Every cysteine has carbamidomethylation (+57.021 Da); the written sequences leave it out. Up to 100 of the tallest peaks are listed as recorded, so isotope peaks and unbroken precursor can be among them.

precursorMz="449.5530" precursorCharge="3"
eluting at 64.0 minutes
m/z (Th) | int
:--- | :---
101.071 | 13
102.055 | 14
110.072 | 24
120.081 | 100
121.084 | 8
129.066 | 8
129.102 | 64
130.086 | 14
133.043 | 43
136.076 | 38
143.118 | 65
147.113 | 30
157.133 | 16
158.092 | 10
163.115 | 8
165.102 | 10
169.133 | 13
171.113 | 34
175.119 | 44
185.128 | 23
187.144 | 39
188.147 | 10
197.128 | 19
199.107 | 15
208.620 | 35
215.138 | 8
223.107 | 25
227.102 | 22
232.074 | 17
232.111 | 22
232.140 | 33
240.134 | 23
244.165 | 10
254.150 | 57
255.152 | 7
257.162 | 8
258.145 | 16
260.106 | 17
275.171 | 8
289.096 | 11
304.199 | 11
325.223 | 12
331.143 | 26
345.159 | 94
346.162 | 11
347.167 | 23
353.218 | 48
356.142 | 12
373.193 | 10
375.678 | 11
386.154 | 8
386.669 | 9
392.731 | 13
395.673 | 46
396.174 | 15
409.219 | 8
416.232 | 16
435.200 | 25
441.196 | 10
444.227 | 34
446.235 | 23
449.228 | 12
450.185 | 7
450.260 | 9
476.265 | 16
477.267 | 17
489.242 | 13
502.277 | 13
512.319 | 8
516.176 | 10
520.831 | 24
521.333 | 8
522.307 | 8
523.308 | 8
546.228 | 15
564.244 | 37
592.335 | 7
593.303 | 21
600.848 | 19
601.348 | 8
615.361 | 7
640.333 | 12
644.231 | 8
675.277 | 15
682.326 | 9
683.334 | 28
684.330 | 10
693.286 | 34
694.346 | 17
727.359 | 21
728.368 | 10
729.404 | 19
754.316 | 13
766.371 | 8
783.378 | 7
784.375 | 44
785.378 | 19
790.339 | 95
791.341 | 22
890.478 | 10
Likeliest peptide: IACVLPEECQK, probability 0.99
Formula: C56H95N15O19S2
Error: +0.1 ppm
Bond coverage: 9 of 10
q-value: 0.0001
Protein: Sodium/glucose cotransporter 1 (Slc5a1, Q8C3K6)
Residues: 343-353
Taxon: Mus musculus
Neutral mass: 1345.637 Da
Order taken from the database: I1-A2
Ions assigned: [(147.113, "y1 +K"), (275.171, "y2 +Q"), (435.200, "y3 +C"), (564.244, "y4 +E"), (693.286, "y5 +E"), (790.339, "y6 +P"), (395.673, "y6^2"), (185.128, "b2 +IA"), (345.159, "b3 +C"), (444.227, "b4 +V"), (129.102, "y1-H2O"), (130.086, "y1-NH3"), (257.162, "y2-H2O"), (258.145, "y2-NH3"), (546.228, "y4-H2O"), (675.277, "y5-H2O"), (386.669, "y6-H2O^2"), (157.133, "a2"), (416.232, "a4"), (331.143, "internal-ACV"), (356.142, "internal-PEE"), (373.193, "internal-CVL"), (516.176, "internal-PEEC"), (644.231, "internal-PEECQ"), (101.071, "imm(Q)"), (102.055, "imm(E)"), (133.043, "imm(C(cam))"), (346.162, "b3 13C"), (396.174, "y6^2 13C"), (791.341, "y6 13C")]

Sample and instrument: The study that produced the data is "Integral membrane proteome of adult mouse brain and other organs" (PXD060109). The biological material was derived from Mus musculus. enzyme=trypsin.